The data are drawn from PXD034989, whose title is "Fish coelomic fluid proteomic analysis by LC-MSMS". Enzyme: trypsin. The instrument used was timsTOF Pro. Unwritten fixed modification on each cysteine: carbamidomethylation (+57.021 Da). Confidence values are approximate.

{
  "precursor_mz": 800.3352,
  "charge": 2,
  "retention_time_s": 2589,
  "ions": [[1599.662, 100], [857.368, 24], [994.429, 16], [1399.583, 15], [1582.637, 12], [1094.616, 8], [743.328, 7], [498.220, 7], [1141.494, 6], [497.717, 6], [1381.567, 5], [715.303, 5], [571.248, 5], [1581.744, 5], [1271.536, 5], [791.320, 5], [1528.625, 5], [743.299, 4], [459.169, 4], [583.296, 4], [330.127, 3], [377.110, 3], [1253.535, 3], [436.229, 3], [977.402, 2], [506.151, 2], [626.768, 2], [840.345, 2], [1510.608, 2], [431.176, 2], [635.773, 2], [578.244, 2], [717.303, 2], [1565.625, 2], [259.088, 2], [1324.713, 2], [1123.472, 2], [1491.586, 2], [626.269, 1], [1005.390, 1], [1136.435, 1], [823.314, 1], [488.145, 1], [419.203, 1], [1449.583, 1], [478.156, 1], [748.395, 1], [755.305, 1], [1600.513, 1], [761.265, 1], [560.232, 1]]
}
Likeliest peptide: AEEEFHNCFNFR
Assignment confidence: 99%
Modifications: only the fixed ones | Molecular formula: C70H94N20O22S | Calculated mass: 1598.6572 Da | Intensity explained: 78% | Bond coverage: 9 of 11 | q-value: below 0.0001 | Source protein: Alpha-2-macroglobulin-like isoform X1 (LOC113058412, A0A6P6LBY7) | Location: 78-89 | Measured neutral mass: 1598.656 Da
Marked peaks: 330.127 is b3+; 419.203 is y3-NH3+; 431.176 is a4+; 436.229 is y3+; 459.169 is b4+; 497.717 is y7++; 498.220 is y7++ iso1; 571.248 is y8++; 583.296 is y4+; 626.768 is y9-H2O++; 635.773 is y9++; 715.303 is a6+; 743.299 is b6+; 743.328 is y5+; 791.320 is precursor-H2O++; 840.345 is y6-NH3+; 857.368 is y6+; 977.402 is y7-NH3+; 994.429 is y7+; 1141.494 is y8+; 1381.567 is y10-H2O+; 1399.583 is y10+; 1510.608 is y11-H2O+; 1528.625 is y11+; 1599.662 is precursor+